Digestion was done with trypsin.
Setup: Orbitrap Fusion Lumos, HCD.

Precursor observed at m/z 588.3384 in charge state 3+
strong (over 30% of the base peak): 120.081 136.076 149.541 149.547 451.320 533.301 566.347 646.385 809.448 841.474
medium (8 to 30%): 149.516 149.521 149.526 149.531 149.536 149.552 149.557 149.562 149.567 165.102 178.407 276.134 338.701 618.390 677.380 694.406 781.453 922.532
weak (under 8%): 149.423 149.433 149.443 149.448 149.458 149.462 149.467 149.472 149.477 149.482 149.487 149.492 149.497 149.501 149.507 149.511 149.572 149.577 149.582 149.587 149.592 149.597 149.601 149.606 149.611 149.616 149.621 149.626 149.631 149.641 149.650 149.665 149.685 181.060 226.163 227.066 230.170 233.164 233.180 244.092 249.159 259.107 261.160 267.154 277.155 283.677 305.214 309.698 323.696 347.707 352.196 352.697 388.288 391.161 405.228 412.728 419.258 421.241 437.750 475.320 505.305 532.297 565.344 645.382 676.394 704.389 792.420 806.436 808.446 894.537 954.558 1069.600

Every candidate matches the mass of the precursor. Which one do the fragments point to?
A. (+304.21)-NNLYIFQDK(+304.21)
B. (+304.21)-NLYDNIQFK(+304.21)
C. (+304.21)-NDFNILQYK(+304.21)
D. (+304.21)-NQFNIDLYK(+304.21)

Final answer: A, (+304.21)-NNLYIFQDK(+304.21). Compare the matched b and y ions: 15 for A, 3 for B, 3 for C and 3 for D.

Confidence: very high
Ions assigned: 120.081 (imm. F), 136.076 (imm. Y), 226.163 (y1++), 233.164 (IF-CO internal), 244.092 (QD internal), 249.159 (LY-CO internal), 261.160 (IF internal), 276.134 (FQ internal), 277.155 (LY internal), 283.677 (y2++), 305.214 (whole tag), 338.701 (y3-H2O++), 347.707 (y3++), 391.161 (FQD internal), 412.728 (y4-NH3++), 419.258 (b1+), 421.241 (y4++), 451.320 (y1+), 505.305 (a2+), 533.301 (b2+), 566.347 (y2+), 618.390 (a3+), 646.385 (b3+), 676.394 (y3-H2O+), 677.380 (y3-NH3+), 694.406 (y3+), 781.453 (a4+), 792.420 (b4-NH3+), 809.448 (b4+), 841.474 (y4+), 894.537 (a5+), 922.532 (b5+), 954.558 (y5+), 1069.600 (b6+)